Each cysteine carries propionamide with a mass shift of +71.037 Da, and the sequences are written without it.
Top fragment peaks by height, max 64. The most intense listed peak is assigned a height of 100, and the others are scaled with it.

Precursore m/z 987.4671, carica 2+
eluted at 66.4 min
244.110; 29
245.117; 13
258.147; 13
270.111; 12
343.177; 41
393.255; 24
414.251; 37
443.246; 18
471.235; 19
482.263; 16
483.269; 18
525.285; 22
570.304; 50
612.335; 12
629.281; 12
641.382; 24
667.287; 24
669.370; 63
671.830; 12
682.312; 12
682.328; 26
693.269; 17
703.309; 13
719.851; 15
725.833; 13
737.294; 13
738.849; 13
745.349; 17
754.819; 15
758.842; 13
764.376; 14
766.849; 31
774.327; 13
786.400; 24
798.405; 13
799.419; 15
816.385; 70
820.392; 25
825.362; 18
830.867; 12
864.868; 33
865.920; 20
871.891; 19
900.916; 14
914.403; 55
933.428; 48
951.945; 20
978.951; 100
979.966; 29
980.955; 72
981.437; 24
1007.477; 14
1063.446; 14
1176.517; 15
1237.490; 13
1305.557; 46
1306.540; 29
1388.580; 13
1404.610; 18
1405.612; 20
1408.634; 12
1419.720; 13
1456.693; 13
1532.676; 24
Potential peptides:
1) WGVVQVENENHCDFVK (0.98)
Modified residues: only the fixed ones; Chemical formula: C87H128N24O27S; Calculated mass: 1972.9101 Da; Cleavages seen: 11 of 15; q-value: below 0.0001; Neutral mass: 1972.920 Da; Specificity: one end was not made by the enzyme; Order not shown by the fragments: W1-G2, N8-E9, N10-H11, C12-D13
Peaks accounted for: b(2) at 244.110 | b(3) at 343.177 | y(3) at 393.255 | b(5) at 570.304 | a(6) at 641.382 | b(6) at 669.370 | y(5) at 682.328 | y(12)^2 at 766.849 | b(7) at 798.405 | y(13)^2 at 816.385 | b(14)^2 at 864.868 | y(14)^2 at 865.920 | b(15)^2 at 914.403 | y(7) at 933.428 | precursor-NH3^2 at 978.951 | y(9) at 1176.517 | y(10) at 1305.557 | y(11) at 1404.610 | y(11) M+1 at 1405.612 | y(12) at 1532.676

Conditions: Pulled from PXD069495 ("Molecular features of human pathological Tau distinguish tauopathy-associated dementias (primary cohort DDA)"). Sample source (organism): Homo sapiens. Conditions of this sample: material: cerebral cortex; clinical group: chronic traumatic encephalopathy; extract: sarkosyl-insoluble fraction. Peptides were generated by digestion with trypsin. Instrument for these spectra: timsTOF Pro.